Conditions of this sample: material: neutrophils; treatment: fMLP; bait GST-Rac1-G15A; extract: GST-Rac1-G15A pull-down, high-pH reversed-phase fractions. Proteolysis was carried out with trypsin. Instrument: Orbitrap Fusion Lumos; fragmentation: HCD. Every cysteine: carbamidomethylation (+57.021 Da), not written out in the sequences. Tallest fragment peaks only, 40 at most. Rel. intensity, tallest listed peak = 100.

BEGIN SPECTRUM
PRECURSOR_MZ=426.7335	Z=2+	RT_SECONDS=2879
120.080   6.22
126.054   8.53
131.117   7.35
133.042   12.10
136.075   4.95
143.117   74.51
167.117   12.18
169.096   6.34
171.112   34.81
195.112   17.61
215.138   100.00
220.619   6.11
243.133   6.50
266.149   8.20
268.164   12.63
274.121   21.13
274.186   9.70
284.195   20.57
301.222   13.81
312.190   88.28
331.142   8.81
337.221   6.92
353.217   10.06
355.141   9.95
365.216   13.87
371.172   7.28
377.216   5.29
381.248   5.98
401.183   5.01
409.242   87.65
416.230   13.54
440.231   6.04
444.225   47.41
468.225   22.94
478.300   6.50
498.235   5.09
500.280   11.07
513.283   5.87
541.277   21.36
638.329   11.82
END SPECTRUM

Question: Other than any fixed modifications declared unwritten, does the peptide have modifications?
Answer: No.

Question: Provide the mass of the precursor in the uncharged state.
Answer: (m/z − 1.00728) × 2 = 851.452 Da.

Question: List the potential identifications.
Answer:
- AVLCPPPV (confidence 0.95)

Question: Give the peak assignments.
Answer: [(133.042, "C(cam) immonium"), (143.117, "a2"), (167.117, "int. PP-CO"), (171.112, "b2"), (195.112, "int. PP"), (215.138, "y2"), (274.121, "int. LC"), (284.195, "b3"), (312.190, "y3"), (355.141, "int. CPP"), (371.172, "int. LCP"), (409.242, "y4"), (416.230, "a4"), (444.225, "b4"), (468.225, "int. LCPP"), (513.283, "a5"), (541.277, "b5"), (638.329, "b6")]

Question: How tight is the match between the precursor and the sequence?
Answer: The theoretical value, m/z 426.7360, yields a relative error of -5.9 ppm.

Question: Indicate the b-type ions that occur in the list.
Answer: b2, b3, b4, b5 and b6.